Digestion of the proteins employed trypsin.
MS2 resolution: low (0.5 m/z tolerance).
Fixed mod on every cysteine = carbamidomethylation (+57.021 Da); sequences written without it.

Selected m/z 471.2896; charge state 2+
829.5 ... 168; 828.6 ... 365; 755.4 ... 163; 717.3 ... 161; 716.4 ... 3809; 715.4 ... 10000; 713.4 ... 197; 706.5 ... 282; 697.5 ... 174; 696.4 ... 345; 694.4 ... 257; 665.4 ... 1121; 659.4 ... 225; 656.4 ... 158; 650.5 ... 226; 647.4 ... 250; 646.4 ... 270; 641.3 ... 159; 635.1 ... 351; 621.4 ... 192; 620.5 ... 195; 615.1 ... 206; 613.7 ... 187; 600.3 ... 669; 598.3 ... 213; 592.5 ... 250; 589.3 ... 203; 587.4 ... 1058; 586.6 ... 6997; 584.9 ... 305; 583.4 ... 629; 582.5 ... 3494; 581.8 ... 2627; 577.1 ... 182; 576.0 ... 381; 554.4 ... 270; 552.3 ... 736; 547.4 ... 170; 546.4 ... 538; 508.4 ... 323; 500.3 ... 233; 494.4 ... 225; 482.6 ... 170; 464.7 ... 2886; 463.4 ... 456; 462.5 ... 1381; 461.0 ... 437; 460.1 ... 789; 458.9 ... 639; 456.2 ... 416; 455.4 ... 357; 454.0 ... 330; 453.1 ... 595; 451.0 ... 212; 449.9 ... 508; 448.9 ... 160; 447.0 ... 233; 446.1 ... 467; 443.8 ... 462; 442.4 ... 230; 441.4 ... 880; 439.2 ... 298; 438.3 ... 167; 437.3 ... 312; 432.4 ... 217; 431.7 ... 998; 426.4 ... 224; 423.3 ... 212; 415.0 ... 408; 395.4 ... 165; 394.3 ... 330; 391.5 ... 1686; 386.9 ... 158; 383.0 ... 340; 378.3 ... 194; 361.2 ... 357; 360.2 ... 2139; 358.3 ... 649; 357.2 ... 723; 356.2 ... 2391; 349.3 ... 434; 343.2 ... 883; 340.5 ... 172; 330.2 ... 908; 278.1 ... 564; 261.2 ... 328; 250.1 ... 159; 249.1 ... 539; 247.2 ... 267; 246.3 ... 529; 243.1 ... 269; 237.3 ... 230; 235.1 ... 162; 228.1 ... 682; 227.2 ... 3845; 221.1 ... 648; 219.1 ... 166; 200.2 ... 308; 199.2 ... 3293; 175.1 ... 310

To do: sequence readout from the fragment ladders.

The precursor's neutral mass is 940.565 Da, given m/z 471.2896 and charge 2+.

y series from the C-terminal end, starting value H2O + H+ (19.018):
y1 175.1: +156.1 = R
y2 246.3: +71.2 = A
y3 360.2: +113.9 = N
y5 586.6: +226.4 = tentatively E + P, or L/I + L/I, order unknown
y6 715.4: +128.8 = E
y7 828.6: +113.2 = L/I
The last y ion falls 113.0 short of MH+, which corresponds to L/I

b series (read from the N-terminus; start 1.007, a proton):
b2 227.2: +226.2 = tentatively E + P, or L/I + L/I, order unknown
b3 356.2: +129.0 = E
b5 582.5: +226.3 = tentatively E + P, or L/I + L/I, order unknown
b6 696.4: +113.9 = N
Beyond the last b ion, up to the whole peptide (MH+, less water): 227.2 = tentatively A + R, or K/Q + V, or L/I + N, order unknown

These steps get as far as LLE{226.3}NAR, leaving the gaps open. Leu and Ile weigh the same, so both are written L.

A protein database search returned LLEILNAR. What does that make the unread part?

Gap 226.3 -> IL (226.168)
Calculated mass 940.571 Da; observed 940.565 Da.

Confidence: 0.99
Interpreted peaks:
y(1) 175.1
a(2) 199.2
b(2) 227.2
y(2) 246.3
y(3)-NH3 343.2
b(3) 356.2
b(3) M+1 357.2
y(3) 360.2
y(3) M+1 361.2
a(4) 441.4
y(4)-NH3 456.2
precursor-H2O++ 462.5
b(5) 582.5
b(5) M+1 583.4
y(5) 586.6
y(5) M+1 587.4
b(6) 696.4
y(6) 715.4
y(6) M+1 716.4
y(7) 828.6
y(7) M+1 829.5